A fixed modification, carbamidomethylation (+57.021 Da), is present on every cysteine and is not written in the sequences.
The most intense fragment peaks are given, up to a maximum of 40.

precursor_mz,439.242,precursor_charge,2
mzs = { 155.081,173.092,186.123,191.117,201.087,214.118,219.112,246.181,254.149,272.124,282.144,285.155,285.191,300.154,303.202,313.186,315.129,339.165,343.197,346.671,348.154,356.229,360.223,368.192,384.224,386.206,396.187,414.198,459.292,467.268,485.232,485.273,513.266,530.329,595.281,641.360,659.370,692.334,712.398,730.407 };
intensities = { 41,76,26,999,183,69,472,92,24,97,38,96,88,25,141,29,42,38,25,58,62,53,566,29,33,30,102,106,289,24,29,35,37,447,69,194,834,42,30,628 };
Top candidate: FAEAVGGVK
Assignment confidence: 99%
Modified residues: none
Chemical formula: C40H64N10O12
Share of listed intensity explained: 87%
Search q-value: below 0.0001
Protein match: 30S ribosomal protein S1 (rpsA, Q5LVA0)
Protein positions: 445-453
Protein's organism: Ruegeria pomeroyi
Residues the ladder does not order: V8-K9
Interpreted peaks:
  173.092 internal-AE-CO
  191.117 a2
  201.087 internal-AE
  214.118 internal-VGG
  219.112 b2
  246.181 y2
  272.124 internal-AEA
  282.144 internal-EAV-H2O
  285.155 internal-AVGG
  285.191 y3-H2O
  300.154 internal-EAV
  303.202 y3
  313.186 internal-VGGV
  343.197 y4-NH3
  348.154 b3
  360.223 y4
  459.292 y5
  530.329 y6
  641.360 y7-H2O
  659.370 y7
  712.398 y8-H2O
  730.407 y8

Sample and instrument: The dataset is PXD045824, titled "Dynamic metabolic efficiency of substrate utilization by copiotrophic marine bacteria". The study covers Alteromonas macleodii and Ruegeria pomeroyi DSS-3. Conditions of this sample: strain: DSS-3; material: cells; medium: acetate. The protein sample was treated with trypsin for digestion. Recorded on Orbitrap Fusion.